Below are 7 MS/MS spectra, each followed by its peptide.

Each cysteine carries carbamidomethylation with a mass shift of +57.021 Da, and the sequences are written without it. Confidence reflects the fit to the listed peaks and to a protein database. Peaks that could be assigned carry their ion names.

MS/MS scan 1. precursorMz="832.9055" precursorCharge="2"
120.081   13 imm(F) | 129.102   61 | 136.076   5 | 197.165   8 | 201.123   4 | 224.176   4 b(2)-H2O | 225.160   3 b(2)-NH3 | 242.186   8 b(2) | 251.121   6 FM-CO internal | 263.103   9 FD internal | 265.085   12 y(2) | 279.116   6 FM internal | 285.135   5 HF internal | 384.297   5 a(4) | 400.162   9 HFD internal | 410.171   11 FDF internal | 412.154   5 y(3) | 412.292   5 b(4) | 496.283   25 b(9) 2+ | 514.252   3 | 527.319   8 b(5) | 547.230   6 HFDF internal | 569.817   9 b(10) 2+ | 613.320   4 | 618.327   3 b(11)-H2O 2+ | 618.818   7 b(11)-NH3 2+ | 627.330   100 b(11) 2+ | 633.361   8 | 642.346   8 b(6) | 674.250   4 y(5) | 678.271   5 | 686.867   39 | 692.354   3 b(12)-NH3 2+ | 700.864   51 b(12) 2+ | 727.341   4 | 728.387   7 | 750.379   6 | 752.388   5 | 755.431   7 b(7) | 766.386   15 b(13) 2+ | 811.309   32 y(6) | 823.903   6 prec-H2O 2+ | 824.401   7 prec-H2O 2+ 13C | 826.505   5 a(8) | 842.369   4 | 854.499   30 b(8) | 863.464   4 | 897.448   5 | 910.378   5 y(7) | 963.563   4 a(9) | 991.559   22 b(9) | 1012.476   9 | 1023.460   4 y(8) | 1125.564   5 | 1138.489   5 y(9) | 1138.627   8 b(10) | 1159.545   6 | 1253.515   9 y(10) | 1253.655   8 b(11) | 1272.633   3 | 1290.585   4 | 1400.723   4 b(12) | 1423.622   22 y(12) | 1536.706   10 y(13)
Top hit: KLGIDDLVHFDFMD
Estimated probability: 0.99
Next best: none in contention
Precursor error: +2.9 ppm
Intensity explained: 73%
From protein: ATP-dependent RNA helicase DHX15 (DHX15, O43143)
Residues: 516-529
Species: Homo sapiens
Precursor neutral mass: 1663.796 Da
Residues the ladder does not order: G3-I4

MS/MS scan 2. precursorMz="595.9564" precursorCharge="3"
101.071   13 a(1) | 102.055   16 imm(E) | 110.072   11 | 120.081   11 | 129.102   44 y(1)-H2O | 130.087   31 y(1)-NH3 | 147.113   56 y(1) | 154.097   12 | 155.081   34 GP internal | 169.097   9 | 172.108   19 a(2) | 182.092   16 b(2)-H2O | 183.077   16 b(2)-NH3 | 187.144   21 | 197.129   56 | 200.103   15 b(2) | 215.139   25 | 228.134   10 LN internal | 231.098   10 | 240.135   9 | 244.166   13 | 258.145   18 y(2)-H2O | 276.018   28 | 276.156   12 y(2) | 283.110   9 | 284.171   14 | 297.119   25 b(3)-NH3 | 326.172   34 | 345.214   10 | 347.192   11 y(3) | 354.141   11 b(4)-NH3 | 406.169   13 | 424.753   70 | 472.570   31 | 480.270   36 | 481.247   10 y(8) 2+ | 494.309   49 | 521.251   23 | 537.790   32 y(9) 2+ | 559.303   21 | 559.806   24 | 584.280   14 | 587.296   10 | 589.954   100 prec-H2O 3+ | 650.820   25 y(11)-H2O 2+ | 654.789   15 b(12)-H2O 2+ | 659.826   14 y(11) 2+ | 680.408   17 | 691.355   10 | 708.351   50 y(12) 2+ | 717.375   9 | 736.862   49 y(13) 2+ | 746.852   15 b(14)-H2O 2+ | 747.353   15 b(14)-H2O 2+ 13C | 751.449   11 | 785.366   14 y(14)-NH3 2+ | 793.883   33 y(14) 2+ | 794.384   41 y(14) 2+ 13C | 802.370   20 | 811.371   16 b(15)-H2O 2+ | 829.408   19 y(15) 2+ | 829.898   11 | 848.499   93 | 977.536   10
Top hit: QANGPEDLNRACIAEK
Estimated probability: 0.99
Next best: none in contention
Precursor error: -0.1 ppm
Intensity explained: 51%
From protein: Destrin (DSTN, P60981)
Residues: 136-151
Species: Homo sapiens
Precursor neutral mass: 1784.847 Da
Residues the ladder does not order: E6-D7, N9-I13

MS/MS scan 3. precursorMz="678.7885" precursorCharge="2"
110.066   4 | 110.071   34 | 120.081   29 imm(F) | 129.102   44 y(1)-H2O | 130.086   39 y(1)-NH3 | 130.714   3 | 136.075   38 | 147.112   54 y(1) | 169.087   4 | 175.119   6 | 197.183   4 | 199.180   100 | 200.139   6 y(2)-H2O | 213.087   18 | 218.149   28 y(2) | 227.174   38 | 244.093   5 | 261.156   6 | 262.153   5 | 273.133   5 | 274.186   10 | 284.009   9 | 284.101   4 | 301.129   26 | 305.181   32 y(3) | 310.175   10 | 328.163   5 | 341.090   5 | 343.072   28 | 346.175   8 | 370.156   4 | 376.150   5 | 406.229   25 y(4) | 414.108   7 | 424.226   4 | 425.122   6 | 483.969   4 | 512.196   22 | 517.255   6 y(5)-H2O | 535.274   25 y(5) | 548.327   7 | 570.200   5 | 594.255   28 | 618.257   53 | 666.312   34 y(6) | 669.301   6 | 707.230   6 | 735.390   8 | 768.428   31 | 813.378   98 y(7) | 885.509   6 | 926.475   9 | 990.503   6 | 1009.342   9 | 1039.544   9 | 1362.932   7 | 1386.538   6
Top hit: [+43.0058]-WGCPFMETSAK
Estimated probability: 0.98
Next best: none in contention
Precursor error: -1.0 ppm
Intensity explained: 40%
Precursor neutral mass: 1355.562 Da
Residues the ladder does not order: W1-P4

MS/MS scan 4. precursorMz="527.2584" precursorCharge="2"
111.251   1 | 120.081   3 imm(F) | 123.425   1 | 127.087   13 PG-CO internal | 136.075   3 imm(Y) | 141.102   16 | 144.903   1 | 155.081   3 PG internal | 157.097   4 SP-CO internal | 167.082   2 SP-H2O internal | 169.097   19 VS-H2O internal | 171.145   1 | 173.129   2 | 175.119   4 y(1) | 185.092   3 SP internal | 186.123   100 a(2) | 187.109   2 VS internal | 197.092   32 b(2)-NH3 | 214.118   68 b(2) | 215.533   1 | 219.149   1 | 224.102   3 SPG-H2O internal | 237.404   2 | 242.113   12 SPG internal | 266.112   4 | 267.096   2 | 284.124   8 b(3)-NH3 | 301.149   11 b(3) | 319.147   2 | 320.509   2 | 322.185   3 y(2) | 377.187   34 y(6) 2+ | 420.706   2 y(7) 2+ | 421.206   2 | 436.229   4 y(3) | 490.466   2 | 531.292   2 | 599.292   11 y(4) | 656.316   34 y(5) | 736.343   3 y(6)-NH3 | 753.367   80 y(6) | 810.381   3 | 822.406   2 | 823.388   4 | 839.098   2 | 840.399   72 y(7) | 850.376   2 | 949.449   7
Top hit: NVSPGYNFR
Estimated probability: 0.99
Next best: none in contention
Precursor error: -1.6 ppm
Intensity explained: 89%
From protein: P2X purinoceptor 4 (P2RX4, Q99571)
Residues: 287-295
Species: Homo sapiens
Precursor neutral mass: 1052.502 Da
Residues the ladder does not order: N1-V2

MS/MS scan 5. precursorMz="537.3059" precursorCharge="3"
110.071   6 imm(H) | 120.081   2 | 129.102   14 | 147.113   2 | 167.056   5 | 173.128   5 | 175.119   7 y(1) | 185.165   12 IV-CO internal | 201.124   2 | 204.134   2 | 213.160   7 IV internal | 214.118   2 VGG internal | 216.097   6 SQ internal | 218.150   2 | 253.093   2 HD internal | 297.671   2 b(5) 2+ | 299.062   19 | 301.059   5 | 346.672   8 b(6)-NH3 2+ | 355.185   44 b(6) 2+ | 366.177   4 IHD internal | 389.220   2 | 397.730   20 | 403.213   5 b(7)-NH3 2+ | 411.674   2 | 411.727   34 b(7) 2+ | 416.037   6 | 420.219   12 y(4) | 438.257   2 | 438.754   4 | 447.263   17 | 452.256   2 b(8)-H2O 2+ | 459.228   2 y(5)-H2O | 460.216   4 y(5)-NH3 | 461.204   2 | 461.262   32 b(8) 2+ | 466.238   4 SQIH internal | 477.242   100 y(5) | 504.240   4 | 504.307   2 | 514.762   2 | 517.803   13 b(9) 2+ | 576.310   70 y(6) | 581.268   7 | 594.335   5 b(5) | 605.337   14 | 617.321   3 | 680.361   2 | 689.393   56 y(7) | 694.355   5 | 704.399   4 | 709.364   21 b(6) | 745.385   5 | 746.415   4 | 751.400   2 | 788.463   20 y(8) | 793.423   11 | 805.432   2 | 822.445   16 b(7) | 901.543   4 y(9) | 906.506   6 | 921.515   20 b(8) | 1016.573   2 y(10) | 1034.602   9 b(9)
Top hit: KSQIHDIVLVGGSTR
Estimated probability: 0.99
Next best: none in contention
Precursor error: +0.7 ppm
Intensity explained: 74%
From protein: Heat shock cognate 71 kDa protein (HSPA8, P11142)
Residues: 328-342
Species: Homo sapiens
Precursor neutral mass: 1608.896 Da
Residues the ladder does not order: K1-H5, G12-T14

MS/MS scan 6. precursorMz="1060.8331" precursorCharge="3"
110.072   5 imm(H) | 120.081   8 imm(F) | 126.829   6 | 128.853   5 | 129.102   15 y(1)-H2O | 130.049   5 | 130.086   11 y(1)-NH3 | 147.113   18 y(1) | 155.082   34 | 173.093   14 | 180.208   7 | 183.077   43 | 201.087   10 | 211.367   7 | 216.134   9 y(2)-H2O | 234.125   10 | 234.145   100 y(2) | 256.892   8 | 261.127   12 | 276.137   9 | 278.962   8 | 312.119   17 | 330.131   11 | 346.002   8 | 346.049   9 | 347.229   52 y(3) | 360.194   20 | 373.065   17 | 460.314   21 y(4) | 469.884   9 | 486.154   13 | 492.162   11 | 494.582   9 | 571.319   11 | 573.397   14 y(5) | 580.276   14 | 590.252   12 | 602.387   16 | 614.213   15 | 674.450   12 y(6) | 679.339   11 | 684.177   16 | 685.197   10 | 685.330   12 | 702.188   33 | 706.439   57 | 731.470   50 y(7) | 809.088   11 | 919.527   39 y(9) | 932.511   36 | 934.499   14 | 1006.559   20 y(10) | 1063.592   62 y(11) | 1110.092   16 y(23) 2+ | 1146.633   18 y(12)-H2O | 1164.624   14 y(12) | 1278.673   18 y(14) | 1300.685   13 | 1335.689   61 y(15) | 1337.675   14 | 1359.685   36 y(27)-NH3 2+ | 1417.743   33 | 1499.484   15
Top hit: [+42.0106]-ENCDCLQGFQLTHSLGGGTGSGMGTLLISK
Estimated probability: 0.90
Next best: none in contention
Precursor error: +2.8 ppm
Intensity explained: 48%
From protein: Tubulin beta-3 chain (TUBB3, Q13509)
Residues: 125-154
Species: Homo sapiens
Precursor neutral mass: 3179.477 Da
Residues the ladder does not order: E1-Q7, G8-L15, G22-M23

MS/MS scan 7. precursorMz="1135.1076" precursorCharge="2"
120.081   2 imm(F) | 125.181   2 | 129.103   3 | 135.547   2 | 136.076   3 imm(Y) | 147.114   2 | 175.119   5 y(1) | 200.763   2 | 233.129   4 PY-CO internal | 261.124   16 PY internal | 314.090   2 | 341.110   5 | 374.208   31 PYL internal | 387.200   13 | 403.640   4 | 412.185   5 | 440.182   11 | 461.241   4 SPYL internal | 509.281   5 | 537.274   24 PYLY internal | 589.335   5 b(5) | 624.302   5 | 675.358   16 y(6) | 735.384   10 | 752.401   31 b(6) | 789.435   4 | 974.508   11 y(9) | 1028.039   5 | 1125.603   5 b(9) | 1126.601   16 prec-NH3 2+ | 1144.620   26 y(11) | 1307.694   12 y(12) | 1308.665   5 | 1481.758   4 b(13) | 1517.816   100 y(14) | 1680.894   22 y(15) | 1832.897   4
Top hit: KSPYLYPLYGLGELPQGFAR
Estimated probability: 0.90
Next best: none in contention
Precursor error: +2.8 ppm
Intensity explained: 79%
Precursor neutral mass: 2268.201 Da
Residues the ladder does not order: K1-L5, P7-L8, G10-L11, G12-E13, P15-A19

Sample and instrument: The sample derives from Homo sapiens. MS2 fragmentation method: HCD.